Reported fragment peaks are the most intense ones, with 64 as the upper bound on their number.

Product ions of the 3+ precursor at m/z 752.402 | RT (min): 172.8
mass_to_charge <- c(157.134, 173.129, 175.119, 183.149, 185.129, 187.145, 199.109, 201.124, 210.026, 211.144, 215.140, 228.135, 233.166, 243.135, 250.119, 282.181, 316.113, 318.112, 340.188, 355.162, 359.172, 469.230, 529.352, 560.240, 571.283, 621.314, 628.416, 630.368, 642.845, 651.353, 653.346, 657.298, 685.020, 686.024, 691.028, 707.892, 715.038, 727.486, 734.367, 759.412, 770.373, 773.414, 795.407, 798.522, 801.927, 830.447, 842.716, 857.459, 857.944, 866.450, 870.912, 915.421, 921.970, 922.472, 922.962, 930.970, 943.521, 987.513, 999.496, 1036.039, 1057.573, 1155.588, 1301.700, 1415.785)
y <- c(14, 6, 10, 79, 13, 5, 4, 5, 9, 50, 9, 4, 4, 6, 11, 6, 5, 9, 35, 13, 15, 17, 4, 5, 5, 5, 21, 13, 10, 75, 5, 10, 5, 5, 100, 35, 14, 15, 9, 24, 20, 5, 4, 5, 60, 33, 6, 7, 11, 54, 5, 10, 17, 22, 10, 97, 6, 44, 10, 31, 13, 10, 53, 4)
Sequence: IAPLEEGMLPFNLAEAQRQK, probability 99%
Mods: none | Calculated monoisotopic mass: 2254.1780 Da | Matched intensity: 79% | Cleavages seen: 13 of 19 | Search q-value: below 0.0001 | Protein's organism: Mus musculus | Order not fixed by the main ion series: I1-A2, P10-F11, A16-K20
Explained peaks:
a2: 157.134
int. PL-CO: 183.149
b2: 185.129
int. PL: 211.144
int. LE-CO: 215.140
int. NL: 228.135
int. LE: 243.135
b3: 282.181
int. EEG: 316.113
int. EGM: 318.112
int. PLE: 340.188
int. PFN: 359.172
int. PLEE: 469.230
y5: 630.368
y11-NH3++: 642.845
y11++: 651.353
b6: 653.346
y18+++: 691.028
y12++: 707.892
y6: 759.412
y13++: 773.414
y14++: 801.927
y7: 830.447
y15-NH3++: 857.944
y15++: 866.450
y16-H2O++: 921.970
y16-H2O++ iso1: 922.472
y16++: 930.970
y8: 943.521
y17++: 987.513
y18++: 1036.039
y9: 1057.573
y11: 1301.700

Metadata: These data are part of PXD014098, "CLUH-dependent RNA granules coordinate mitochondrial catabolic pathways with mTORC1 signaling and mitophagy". Material from Mus musculus was analysed. Digestion of the proteins employed trypsin. Acquired on Q Exactive with HCD.